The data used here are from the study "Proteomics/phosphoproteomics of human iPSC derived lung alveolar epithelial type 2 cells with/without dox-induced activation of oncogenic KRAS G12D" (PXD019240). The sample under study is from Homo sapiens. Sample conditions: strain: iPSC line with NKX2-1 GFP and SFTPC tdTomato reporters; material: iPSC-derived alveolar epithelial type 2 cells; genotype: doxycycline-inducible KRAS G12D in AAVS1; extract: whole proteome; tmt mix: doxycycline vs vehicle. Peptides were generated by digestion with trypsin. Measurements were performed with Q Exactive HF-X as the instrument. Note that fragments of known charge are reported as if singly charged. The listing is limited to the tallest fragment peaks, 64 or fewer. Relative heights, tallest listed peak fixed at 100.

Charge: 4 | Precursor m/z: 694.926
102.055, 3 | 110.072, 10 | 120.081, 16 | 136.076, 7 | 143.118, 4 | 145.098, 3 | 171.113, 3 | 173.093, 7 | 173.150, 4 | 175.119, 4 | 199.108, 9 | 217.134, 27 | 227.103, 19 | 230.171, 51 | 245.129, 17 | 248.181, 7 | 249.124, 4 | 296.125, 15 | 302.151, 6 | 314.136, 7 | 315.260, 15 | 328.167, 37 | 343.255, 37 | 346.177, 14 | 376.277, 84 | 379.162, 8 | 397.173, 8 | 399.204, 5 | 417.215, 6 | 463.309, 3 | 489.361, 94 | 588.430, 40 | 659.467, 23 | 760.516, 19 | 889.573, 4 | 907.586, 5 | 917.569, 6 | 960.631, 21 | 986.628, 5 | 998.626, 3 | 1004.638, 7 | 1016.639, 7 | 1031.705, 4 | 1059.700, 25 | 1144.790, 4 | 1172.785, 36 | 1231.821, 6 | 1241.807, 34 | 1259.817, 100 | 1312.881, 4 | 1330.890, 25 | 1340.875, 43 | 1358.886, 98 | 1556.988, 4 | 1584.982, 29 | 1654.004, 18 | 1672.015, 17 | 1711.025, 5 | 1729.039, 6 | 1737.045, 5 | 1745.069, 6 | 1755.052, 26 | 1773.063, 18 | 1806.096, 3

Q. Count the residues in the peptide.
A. 19 residues long.

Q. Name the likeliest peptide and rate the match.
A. (tmt)-LPYK(tmt)VLSVPESTPFTAVLK(tmt)
Match probability: 0.99
Also possible: nothing close

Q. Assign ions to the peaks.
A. 376.277 y1; 489.361 y2; 588.430 y3; 659.467 y4; 760.516 y5; 907.586 y6; 1004.638 y7; 343.255 b1; 960.631 b4; 1059.700 b5; 1172.785 b6; 1259.817 b7; 1358.886 b8; 1584.982 b10; 1672.015 b11; 1773.063 b12; 889.573 y6-H2O; 986.628 y7-H2O; 1241.807 b7-H2O; 1340.875 b8-H2O; 1654.004 b11-H2O; 1755.052 b12-H2O; 315.260 a1; 1031.705 a5; 1144.790 a6; 1231.821 a7; 1330.890 a8; 1556.988 a10; 1745.069 a12; 143.118 AV-CO internal; 145.098 TA-CO internal; 171.113 AV internal; 173.093 TA internal; 199.108 TP internal; 217.134 PF-CO internal; 227.103 PE internal; 245.129 PF internal; 249.124 FT internal; 296.125 PES-H2O internal; 314.136 PES internal; 328.167 TPF-H2O internal; 346.177 TPF internal; 417.215 PFTA internal; 917.569 PYK(tmt)VLS internal; 102.055 Imm-E; 120.081 Imm-F; 136.076 Imm-Y; 230.171 tag ion

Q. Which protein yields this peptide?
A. Ubiquitin-fold modifier 1 (UFM1, P61960), residues 16 to 34.

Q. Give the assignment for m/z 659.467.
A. Ion: y4. m/z: 659.467. Corresponds to the last 4 residues (AVLK), charge 1+.

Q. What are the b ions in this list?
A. b1, b4, b5, b6, b7, b8, b10, b11 and b12.